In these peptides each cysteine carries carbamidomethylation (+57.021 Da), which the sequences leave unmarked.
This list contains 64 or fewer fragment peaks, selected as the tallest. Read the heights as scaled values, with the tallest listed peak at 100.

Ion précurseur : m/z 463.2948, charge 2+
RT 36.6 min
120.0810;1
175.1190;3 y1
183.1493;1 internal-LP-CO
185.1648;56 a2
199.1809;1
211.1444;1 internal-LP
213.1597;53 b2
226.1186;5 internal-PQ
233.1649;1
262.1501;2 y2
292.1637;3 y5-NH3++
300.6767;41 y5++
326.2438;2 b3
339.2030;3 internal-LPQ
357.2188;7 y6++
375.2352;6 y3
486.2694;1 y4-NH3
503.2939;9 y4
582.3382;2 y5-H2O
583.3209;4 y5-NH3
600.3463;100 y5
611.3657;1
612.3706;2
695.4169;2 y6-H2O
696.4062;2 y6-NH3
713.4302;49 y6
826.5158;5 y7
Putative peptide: VILPQLSR
Probability: 99%
Not ruled out: none found
PTMs: none
Error: -0.7 ppm
Measured neutral mass: 924.575 Da

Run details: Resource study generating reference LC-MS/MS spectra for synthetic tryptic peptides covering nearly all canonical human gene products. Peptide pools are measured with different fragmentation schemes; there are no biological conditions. Spectra were acquired by HCD fragmentation. These are synthetic peptides, not a digest.